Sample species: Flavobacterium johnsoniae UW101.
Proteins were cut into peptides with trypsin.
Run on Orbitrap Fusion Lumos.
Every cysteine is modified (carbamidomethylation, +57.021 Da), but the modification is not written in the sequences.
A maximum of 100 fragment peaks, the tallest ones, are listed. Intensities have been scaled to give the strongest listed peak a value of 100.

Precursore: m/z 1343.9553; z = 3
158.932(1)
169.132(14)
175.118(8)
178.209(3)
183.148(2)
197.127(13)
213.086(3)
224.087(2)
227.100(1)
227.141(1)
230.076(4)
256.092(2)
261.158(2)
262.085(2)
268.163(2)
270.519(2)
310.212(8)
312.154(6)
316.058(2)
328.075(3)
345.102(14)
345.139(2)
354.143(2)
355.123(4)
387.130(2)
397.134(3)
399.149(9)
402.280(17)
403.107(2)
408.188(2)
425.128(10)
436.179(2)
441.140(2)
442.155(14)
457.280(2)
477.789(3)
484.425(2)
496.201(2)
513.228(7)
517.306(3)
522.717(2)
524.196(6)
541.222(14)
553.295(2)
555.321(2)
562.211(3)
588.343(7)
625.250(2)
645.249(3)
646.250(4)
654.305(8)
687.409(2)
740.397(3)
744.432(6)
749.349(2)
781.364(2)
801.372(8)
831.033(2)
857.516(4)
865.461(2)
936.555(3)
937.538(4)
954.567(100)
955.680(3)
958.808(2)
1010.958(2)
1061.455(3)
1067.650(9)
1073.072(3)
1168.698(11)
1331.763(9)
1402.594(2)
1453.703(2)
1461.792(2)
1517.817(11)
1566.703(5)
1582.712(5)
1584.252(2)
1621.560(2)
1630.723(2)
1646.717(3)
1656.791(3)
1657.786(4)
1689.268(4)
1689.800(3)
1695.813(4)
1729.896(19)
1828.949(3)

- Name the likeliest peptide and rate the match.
  DNDPVIFMESEQM(+15.99)YGDKGEVPDGEYTIPLGVADVKR [90%] or DNDPVIFM(+15.99)ESEQMYGDKGEVPDGEYTIPLGVADVKR [10%]
The peaks do not settle the modification site.

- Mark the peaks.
  954.567 y9+
1729.896 y16+
402.280 y3+
442.155 b4+
541.222 b5+
169.132 internal PV-CO
345.102 b3+
197.127 internal PV
1517.817 y14+
1168.698 y11+
425.128 b4-NH3+
1331.763 y12+
1067.650 y10+
399.149 internal PDGE
654.305 b6+
175.118 y1+
310.212 internal PVI
801.372 b7+
513.228 a5+
588.343 y5+
312.154 internal DPV
744.432 y7+
524.196 b5-NH3+
230.076 b2+
857.516 y8+
937.538 y9-NH3+
517.306 y4+
1061.455 b9+
477.789 y9++
936.555 y9-H2O+
328.075 b3-NH3+
562.211 internal PDGEY
213.086 internal DP
268.163 internal PLG
865.461 y16++
687.409 y6+
457.280 internal PVIF
345.139 internal SEQ
261.158 internal IF
553.295 internal PLGVAD